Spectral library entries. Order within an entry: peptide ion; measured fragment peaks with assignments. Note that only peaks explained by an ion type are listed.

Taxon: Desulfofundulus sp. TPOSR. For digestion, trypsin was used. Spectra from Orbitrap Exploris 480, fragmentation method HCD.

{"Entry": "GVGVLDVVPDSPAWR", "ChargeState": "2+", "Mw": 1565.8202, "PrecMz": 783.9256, "peaks": [
  {"mz": 129.102, "intensity": 52, "ann": "a2+"},
  {"mz": 159.092, "intensity": 27, "ann": "immonium W"},
  {"mz": 169.134, "intensity": 16, "ann": "internal-VP-CO"},
  {"mz": 175.120, "intensity": 24, "ann": "y1+"},
  {"mz": 186.125, "intensity": 14, "ann": "a3+"},
  {"mz": 197.129, "intensity": 16, "ann": "internal-VP"},
  {"mz": 214.119, "intensity": 19, "ann": "b3+"},
  {"mz": 285.194, "intensity": 19, "ann": "a4+"},
  {"mz": 313.188, "intensity": 13, "ann": "b4+"},
  {"mz": 616.318, "intensity": 40, "ann": "y5+"},
  {"mz": 622.364, "intensity": 12, "ann": "b7-H2O+"},
  {"mz": 640.365, "intensity": 16, "ann": "b7+"},
  {"mz": 775.389, "intensity": 12, "ann": "precursor-NH3++"},
  {"mz": 828.393, "intensity": 100, "ann": "y7+"},
  {"mz": 927.466, "intensity": 44, "ann": "y8+"},
  {"mz": 1026.537, "intensity": 26, "ann": "y9+"},
  {"mz": 1141.575, "intensity": 38, "ann": "y10+"},
  {"mz": 1254.651, "intensity": 36, "ann": "y11+"}
]}
Estimated confidence: 90%

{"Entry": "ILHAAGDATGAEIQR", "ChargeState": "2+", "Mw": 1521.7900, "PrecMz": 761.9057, "peaks": [
  {"mz": 110.072, "intensity": 33, "ann": "immonium H"},
  {"mz": 175.120, "intensity": 5, "ann": "y1+"},
  {"mz": 181.109, "intensity": 6, "ann": "internal-HA-CO"},
  {"mz": 199.182, "intensity": 3, "ann": "a2+"},
  {"mz": 209.104, "intensity": 20, "ann": "internal-HA"},
  {"mz": 227.179, "intensity": 2, "ann": "b2+"},
  {"mz": 251.151, "intensity": 5, "ann": "internal-LH"},
  {"mz": 280.143, "intensity": 5, "ann": "internal-HAA"},
  {"mz": 322.188, "intensity": 5, "ann": "internal-LHA"},
  {"mz": 346.226, "intensity": 3, "ann": "b3-H2O+"},
  {"mz": 364.236, "intensity": 41, "ann": "b3+"},
  {"mz": 393.225, "intensity": 3, "ann": "internal-LHAA"},
  {"mz": 407.279, "intensity": 3, "ann": "a4+"},
  {"mz": 416.264, "intensity": 3, "ann": "y3+"},
  {"mz": 435.273, "intensity": 18, "ann": "b4+"},
  {"mz": 478.316, "intensity": 2, "ann": "a5+"},
  {"mz": 506.310, "intensity": 13, "ann": "b5+"},
  {"mz": 545.307, "intensity": 2, "ann": "y4+"},
  {"mz": 639.818, "intensity": 9, "ann": "y13-H2O++"},
  {"mz": 648.820, "intensity": 100, "ann": "y13++"},
  {"mz": 673.372, "intensity": 7, "ann": "y6+"},
  {"mz": 678.364, "intensity": 4, "ann": "b7+"},
  {"mz": 705.370, "intensity": 11, "ann": "y14++"},
  {"mz": 749.395, "intensity": 3, "ann": "b8+"},
  {"mz": 752.898, "intensity": 5, "ann": "precursor-H2O++"},
  {"mz": 774.420, "intensity": 8, "ann": "y7+"},
  {"mz": 845.451, "intensity": 22, "ann": "y8+"},
  {"mz": 960.483, "intensity": 7, "ann": "y9+"},
  {"mz": 1017.502, "intensity": 42, "ann": "y10+"},
  {"mz": 1088.537, "intensity": 68, "ann": "y11+"},
  {"mz": 1142.543, "intensity": 2, "ann": "y12-NH3+"},
  {"mz": 1159.576, "intensity": 65, "ann": "y12+"},
  {"mz": 1296.651, "intensity": 10, "ann": "y13+"}
]}
Estimated confidence: 99%

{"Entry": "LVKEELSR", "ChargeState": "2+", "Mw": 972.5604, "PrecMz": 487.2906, "peaks": [
  {"mz": 102.055, "intensity": 2, "ann": "immonium E"},
  {"mz": 112.087, "intensity": 2, "ann": "immonium R-NH3"},
  {"mz": 158.093, "intensity": 2, "ann": "y1-NH3+"},
  {"mz": 175.120, "intensity": 18, "ann": "y1+"},
  {"mz": 185.165, "intensity": 52, "ann": "a2+"},
  {"mz": 213.160, "intensity": 13, "ann": "b2+"},
  {"mz": 228.170, "intensity": 8, "ann": "internal-VK"},
  {"mz": 262.152, "intensity": 4, "ann": "y2+"},
  {"mz": 341.254, "intensity": 2, "ann": "b3+"},
  {"mz": 357.217, "intensity": 2, "ann": "internal-VKE"},
  {"mz": 372.699, "intensity": 18, "ann": "y6-NH3++"},
  {"mz": 375.235, "intensity": 8, "ann": "y3+"},
  {"mz": 381.213, "intensity": 79, "ann": "y6++"},
  {"mz": 430.749, "intensity": 26, "ann": "y7++"},
  {"mz": 478.286, "intensity": 3, "ann": "precursor-H2O++"},
  {"mz": 504.280, "intensity": 21, "ann": "y4+"},
  {"mz": 633.323, "intensity": 69, "ann": "y5+"},
  {"mz": 744.392, "intensity": 4, "ann": "y6-NH3+"},
  {"mz": 761.417, "intensity": 100, "ann": "y6+"},
  {"mz": 860.483, "intensity": 9, "ann": "y7+"}
]}
Estimated confidence: 99%

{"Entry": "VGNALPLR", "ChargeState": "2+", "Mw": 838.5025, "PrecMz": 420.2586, "peaks": [
  {"mz": 129.103, "intensity": 14, "ann": "a2+"},
  {"mz": 157.098, "intensity": 19, "ann": "b2+"},
  {"mz": 158.093, "intensity": 8, "ann": "y1-NH3+"},
  {"mz": 172.072, "intensity": 3, "ann": "internal-GN"},
  {"mz": 175.120, "intensity": 27, "ann": "y1+"},
  {"mz": 186.088, "intensity": 6, "ann": "internal-NA"},
  {"mz": 243.109, "intensity": 9, "ann": "internal-GNA"},
  {"mz": 271.142, "intensity": 14, "ann": "b3+"},
  {"mz": 271.177, "intensity": 2, "ann": "y2-NH3+"},
  {"mz": 288.204, "intensity": 2, "ann": "y2+"},
  {"mz": 299.172, "intensity": 3, "ann": "internal-NAL"},
  {"mz": 314.182, "intensity": 4, "ann": "a4+"},
  {"mz": 342.179, "intensity": 11, "ann": "b4+"},
  {"mz": 356.193, "intensity": 3, "ann": "internal-GNAL"},
  {"mz": 367.246, "intensity": 3, "ann": "y3-H2O+"},
  {"mz": 368.231, "intensity": 11, "ann": "y3-NH3+"},
  {"mz": 385.257, "intensity": 75, "ann": "y3+"},
  {"mz": 455.264, "intensity": 2, "ann": "b5+"},
  {"mz": 481.313, "intensity": 2, "ann": "y4-NH3+"},
  {"mz": 498.342, "intensity": 42, "ann": "y4+"},
  {"mz": 569.380, "intensity": 36, "ann": "y5+"},
  {"mz": 666.393, "intensity": 4, "ann": "y6-NH3+"},
  {"mz": 683.423, "intensity": 39, "ann": "y6+"},
  {"mz": 723.415, "intensity": 25, "ann": "y7-NH3+"},
  {"mz": 740.444, "intensity": 100, "ann": "y7+"}
]}
Estimated confidence: 99%

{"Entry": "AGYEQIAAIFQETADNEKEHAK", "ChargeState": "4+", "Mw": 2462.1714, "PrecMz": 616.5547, "peaks": [
  {"mz": 101.071, "intensity": 16, "ann": "a2+"},
  {"mz": 120.081, "intensity": 100, "ann": "immonium F"},
  {"mz": 129.103, "intensity": 8, "ann": "y1-H2O+"},
  {"mz": 136.076, "intensity": 22, "ann": "immonium Y"},
  {"mz": 147.113, "intensity": 9, "ann": "y1+"},
  {"mz": 218.151, "intensity": 11, "ann": "y2+"},
  {"mz": 258.111, "intensity": 11, "ann": "internal-EQ"},
  {"mz": 276.136, "intensity": 26, "ann": "internal-FQ"},
  {"mz": 355.209, "intensity": 10, "ann": "y3+"},
  {"mz": 387.190, "intensity": 9, "ann": "internal-EKE"},
  {"mz": 405.177, "intensity": 8, "ann": "internal-FQE"},
  {"mz": 421.172, "intensity": 12, "ann": "b4+"},
  {"mz": 428.222, "intensity": 6, "ann": "y7++"},
  {"mz": 484.253, "intensity": 8, "ann": "y4+"},
  {"mz": 485.735, "intensity": 7, "ann": "y8++"},
  {"mz": 516.247, "intensity": 13, "ann": "y13+++"},
  {"mz": 521.251, "intensity": 14, "ann": "y9++"},
  {"mz": 549.232, "intensity": 19, "ann": "b5+"},
  {"mz": 571.779, "intensity": 36, "ann": "y10++"},
  {"mz": 627.291, "intensity": 28, "ann": "y11-H2O++"},
  {"mz": 636.299, "intensity": 46, "ann": "y11++"},
  {"mz": 662.318, "intensity": 23, "ann": "b6+"},
  {"mz": 691.322, "intensity": 29, "ann": "y12-H2O++"},
  {"mz": 691.817, "intensity": 72, "ann": "y12-NH3++"},
  {"mz": 700.328, "intensity": 37, "ann": "y12++"},
  {"mz": 733.355, "intensity": 22, "ann": "b7+"},
  {"mz": 764.856, "intensity": 9, "ann": "y13-H2O++"},
  {"mz": 765.356, "intensity": 10, "ann": "y13-NH3++"},
  {"mz": 773.864, "intensity": 76, "ann": "y13++"},
  {"mz": 804.391, "intensity": 49, "ann": "b8+"},
  {"mz": 830.407, "intensity": 15, "ann": "y14++"},
  {"mz": 855.435, "intensity": 11, "ann": "y7+"},
  {"mz": 865.926, "intensity": 19, "ann": "y15++"},
  {"mz": 901.450, "intensity": 10, "ann": "y16++"},
  {"mz": 917.482, "intensity": 16, "ann": "b9+"},
  {"mz": 970.468, "intensity": 16, "ann": "y8+"},
  {"mz": 1041.497, "intensity": 13, "ann": "y9+"},
  {"mz": 1142.544, "intensity": 16, "ann": "y10+"},
  {"mz": 1271.583, "intensity": 14, "ann": "y11+"}
]}
Estimated confidence: 99%